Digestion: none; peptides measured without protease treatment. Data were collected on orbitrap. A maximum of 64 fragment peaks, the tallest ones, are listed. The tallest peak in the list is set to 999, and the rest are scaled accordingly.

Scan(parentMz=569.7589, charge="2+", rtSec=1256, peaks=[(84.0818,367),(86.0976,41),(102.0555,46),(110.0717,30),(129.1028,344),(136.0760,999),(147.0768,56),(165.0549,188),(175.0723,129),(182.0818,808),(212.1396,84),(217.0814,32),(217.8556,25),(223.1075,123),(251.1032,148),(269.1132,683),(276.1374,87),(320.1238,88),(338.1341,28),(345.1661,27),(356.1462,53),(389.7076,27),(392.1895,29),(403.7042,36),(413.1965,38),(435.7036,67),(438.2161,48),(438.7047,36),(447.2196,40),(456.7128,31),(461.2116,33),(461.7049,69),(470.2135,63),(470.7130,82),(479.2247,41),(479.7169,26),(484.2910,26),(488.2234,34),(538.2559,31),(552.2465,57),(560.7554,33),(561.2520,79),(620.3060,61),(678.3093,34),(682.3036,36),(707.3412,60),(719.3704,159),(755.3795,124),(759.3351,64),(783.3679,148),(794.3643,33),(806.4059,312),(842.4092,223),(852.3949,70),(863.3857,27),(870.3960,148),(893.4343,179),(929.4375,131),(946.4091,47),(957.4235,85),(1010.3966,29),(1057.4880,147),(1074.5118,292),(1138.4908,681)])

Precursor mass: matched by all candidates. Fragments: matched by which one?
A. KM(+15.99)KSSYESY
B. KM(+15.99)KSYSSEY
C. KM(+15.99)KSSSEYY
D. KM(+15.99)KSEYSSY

D fits best. The number of matched b and y ions is 9 for A, 6 for B, 7 for C and 13 for D.

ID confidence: 99%
Peak assignments: 84.0818 imm(K-NH3), 102.0555 imm(E), 136.0760 imm(Y), 147.0768 int(SS-CO), 175.0723 int(SS), 182.0818 y1, 212.1396 b2-CH4SO, 217.0814 int(SE), 251.1032 y2-H2O, 269.1132 y2, 276.1374 b2, 338.1341 y3-H2O, 356.1462 y3, 392.1895 b6²⁺, 435.7036 b7²⁺, 470.2135 b8-H2O²⁺, 470.7130 b8-NH3²⁺, 479.2247 b8²⁺, 560.7554 prec-H2O²⁺, 561.2520 prec-NH3²⁺, 620.3060 b5, 719.3704 b6-CH4SO, 755.3795 a6, 783.3679 b6, 806.4059 b7-CH4SO, 842.4092 a7, 852.3949 b7-H2O, 863.3857 y7, 870.3960 b7, 893.4343 b8-CH4SO, 929.4375 a8, 946.4091 y8-CH4SO, 957.4235 b8, 1010.3966 y8